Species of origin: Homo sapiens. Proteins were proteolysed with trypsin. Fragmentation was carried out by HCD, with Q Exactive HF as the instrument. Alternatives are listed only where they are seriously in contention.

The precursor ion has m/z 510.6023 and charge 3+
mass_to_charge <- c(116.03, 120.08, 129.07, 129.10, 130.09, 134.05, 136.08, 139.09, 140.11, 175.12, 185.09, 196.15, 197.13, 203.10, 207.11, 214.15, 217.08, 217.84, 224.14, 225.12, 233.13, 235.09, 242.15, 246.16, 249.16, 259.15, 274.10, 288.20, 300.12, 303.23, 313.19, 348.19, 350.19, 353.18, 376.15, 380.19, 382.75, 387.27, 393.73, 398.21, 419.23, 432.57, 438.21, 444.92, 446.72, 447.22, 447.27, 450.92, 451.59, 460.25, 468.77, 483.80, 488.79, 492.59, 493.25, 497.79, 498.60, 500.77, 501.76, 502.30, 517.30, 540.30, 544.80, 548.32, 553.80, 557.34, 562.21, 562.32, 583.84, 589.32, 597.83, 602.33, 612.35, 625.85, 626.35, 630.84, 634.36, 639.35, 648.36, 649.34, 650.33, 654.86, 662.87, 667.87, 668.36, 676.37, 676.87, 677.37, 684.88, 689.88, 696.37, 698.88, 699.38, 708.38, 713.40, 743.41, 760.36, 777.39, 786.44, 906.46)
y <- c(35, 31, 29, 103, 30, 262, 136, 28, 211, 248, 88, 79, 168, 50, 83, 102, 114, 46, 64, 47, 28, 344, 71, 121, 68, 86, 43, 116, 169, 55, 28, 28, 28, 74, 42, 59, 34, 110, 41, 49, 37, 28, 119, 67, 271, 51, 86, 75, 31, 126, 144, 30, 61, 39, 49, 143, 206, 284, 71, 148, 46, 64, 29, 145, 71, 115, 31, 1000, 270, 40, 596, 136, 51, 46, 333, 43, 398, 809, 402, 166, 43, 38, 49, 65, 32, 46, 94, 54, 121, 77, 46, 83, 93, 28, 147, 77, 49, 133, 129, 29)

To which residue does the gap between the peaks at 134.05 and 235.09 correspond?
Measured gap 101.04 versus residue mass 101.05: a match to threonine (T).

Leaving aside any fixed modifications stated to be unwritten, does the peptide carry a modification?
No.

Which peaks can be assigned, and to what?
134.05 = y(1)+ +D | 235.09 = y(2)+ +T | 382.75 = b(7)++ | 447.27 = b(8)++ +E | 497.79 = b(9)++ +T | 562.32 = b(10)++ +E | 597.83 = b(11)++ +A | 648.36 = b(12)++ +T | 698.88 = b(13)++ +T | 116.03 = y(1)-H2O+ | 217.08 = y(2)-H2O+ | 488.79 = b(9)-H2O++ | 553.80 = b(10)-NH3++ | 589.32 = b(11)-NH3++ | 639.35 = b(12)-H2O++ | 689.88 = b(13)-H2O++ | 699.38 = b(13)++ isotope

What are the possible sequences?
1. RLIRGPAETEATTD (firm, 99%)

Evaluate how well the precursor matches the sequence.
The error is +0.4 ppm, given a calculated m/z of 510.6021.

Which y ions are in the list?
y1 and y2.

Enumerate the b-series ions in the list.
b7, b8, b9, b10, b11, b12 and b13.

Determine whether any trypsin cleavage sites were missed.
The enzyme failed to cut after R1 and R4, giving a count of 2.